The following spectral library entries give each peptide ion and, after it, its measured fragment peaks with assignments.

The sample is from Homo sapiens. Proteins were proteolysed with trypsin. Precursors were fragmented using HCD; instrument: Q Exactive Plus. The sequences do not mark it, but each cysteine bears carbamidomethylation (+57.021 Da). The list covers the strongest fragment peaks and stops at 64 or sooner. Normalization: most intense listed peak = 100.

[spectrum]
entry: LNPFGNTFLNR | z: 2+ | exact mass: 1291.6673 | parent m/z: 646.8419
120.08|45 "imm. F"
129.10|24
130.09|6
136.08|20
141.10|6
147.11|11
155.08|7
155.12|4
157.11|4 "y1-H2O"
158.09|9 "y1-NH3"
169.10|4
169.13|11
172.11|9
173.13|7
175.12|39 "y1"
183.11|32
183.15|6
194.08|4
197.13|5
199.07|4
200.14|8 "a2"
201.12|6
205.10|4 "internal FG"
211.11|19 "b2-NH3"
211.14|4
215.14|4
217.13|86 "internal PF-CO"
228.13|31 "b2"
229.12|6
231.11|5
244.17|9
245.13|24 "internal PF"
255.11|4
269.16|11
272.14|6 "y2-NH3"
289.16|9 "y2"
291.15|5
302.15|10 "internal PFG"
308.16|4 "b3-NH3"
309.16|4
312.17|71
319.14|6
325.12|4
329.19|15
341.22|13
402.25|10 "y3"
416.19|5 "internal NPFG"
524.77|5 "y9-NH3 2+"
533.28|26 "y9 2+"
549.32|17 "y4"
629.34|9
650.36|17 "y5"
703.37|5
747.39|4 "y6-NH3"
764.41|14 "y6"
770.46|9
803.41|4 "y7-H2O"
804.40|12 "y7-NH3"
821.43|100 "y7"
951.47|8 "y8-NH3"
968.50|58 "y8"
1048.53|6 "y9-NH3"
1065.55|64 "y9"
1190.56|5
Confidence: very strong

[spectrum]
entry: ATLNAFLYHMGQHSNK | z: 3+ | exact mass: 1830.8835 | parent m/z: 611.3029
120.08|100 "imm. F"
127.09|11
129.10|64 "y1-H2O"
130.09|16 "y1-NH3"
133.04|14
136.08|77 "imm. Y"
141.10|7
143.12|8
145.10|27 "a2"
147.11|23 "y1"
155.08|13 "b2-H2O"
158.09|14 "internal NA-CO"
159.09|10
159.11|7
169.13|10
171.11|9
173.09|25 "b2"
173.13|7
175.12|35
183.11|10
185.17|10
186.09|11 "internal NA"
187.14|31 "internal TL-CO"
197.13|13 "internal TL-H2O"
199.18|7
200.14|7 "internal LN-CO"
201.12|9
214.12|8
215.14|34 "internal TL"
219.11|10 "internal AF"
226.12|13
228.13|21 "internal LN"
233.17|7
243.13|14
261.16|15 "y2"
268.17|12 "b3-H2O"
276.17|13
283.14|43
299.17|12 "internal LNA"
311.14|8
333.16|23 "internal NAF"
347.10|7
348.19|14 "y3"
397.21|10
446.24|7 "internal LNAF"
469.72|13 "y8 2+"
485.25|9 "y4"
512.24|10
518.30|8
551.25|9 "y9 2+"
631.38|12
670.33|15 "y6"
681.33|10 "y11 2+"
725.35|10
746.41|13
773.87|9 "y13 2+"
801.37|18 "y7"
817.44|11
824.42|7
911.45|20
938.43|18 "y8"
977.47|15
978.48|18
1101.49|16 "y9"
Confidence: very strong